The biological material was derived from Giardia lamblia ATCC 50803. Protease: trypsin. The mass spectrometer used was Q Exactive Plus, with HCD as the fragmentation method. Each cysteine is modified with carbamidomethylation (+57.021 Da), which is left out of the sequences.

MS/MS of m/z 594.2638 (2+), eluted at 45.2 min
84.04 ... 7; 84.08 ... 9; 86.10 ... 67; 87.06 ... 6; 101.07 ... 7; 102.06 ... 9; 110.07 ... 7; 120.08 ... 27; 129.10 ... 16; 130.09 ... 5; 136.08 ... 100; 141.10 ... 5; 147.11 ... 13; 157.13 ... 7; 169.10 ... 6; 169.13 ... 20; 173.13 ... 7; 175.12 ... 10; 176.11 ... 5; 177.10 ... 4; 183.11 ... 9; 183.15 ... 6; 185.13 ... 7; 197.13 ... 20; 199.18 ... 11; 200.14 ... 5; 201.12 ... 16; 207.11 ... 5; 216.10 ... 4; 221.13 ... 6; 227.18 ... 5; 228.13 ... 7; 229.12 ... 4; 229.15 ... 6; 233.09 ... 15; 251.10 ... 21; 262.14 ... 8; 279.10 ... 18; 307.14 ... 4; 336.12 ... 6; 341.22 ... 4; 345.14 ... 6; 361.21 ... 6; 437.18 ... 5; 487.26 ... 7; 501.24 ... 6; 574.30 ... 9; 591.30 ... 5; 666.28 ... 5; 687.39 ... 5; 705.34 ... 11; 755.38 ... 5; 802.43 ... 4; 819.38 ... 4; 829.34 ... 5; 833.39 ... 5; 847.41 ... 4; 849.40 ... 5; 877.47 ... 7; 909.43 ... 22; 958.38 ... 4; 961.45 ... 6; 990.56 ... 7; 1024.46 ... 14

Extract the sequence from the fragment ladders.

For the precursor at m/z 594.2638 in charge state 2+, the neutral mass is 1186.513 Da.

The y series goes from the C-terminus, and its starting value is water plus a proton (19.018):
y1 147.11: +128.09 = K
y2 262.14: +115.03 = D
y3 361.21: +99.07 = V
y5 591.30: +230.09 = possibly E + T, or M + V
y6 705.34: +114.04 = N
y8 909.43: +204.09 = possibly F + G
y9 1024.46: +115.03 = D
MH+ - last y ion: 163.06 = Y

The b series is read from the N-terminus and starts from a proton (1.007):
b2 279.10: +278.09 = possibly D + Y, or F + M, or M + M(+15.99)
b3 336.12: +57.02 = G

b 336.12 plus y 705.34 differs from the neutral mass plus two protons by 147.07 = F

Sequence with mass gaps: YDGFN{230.09}VDK.

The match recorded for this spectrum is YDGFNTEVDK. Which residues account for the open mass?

230.09 = TE (calculated 230.090)
The peptide's calculated mass is 1186.514 Da.

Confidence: high
Fragment ions: 84.04 -> imm. E-H2O, 84.08 -> imm. K-NH3, 87.06 -> imm. N, 102.06 -> imm. E, 120.08 -> imm. F, 129.10 -> y1-H2O, 130.09 -> y1-NH3, 136.08 -> imm. Y, 147.11 -> y1, 251.10 -> a2, 262.14 -> y2, 279.10 -> b2, 336.12 -> b3, 361.21 -> y3, 591.30 -> y5, 705.34 -> y6, 909.43 -> y8, 1024.46 -> y9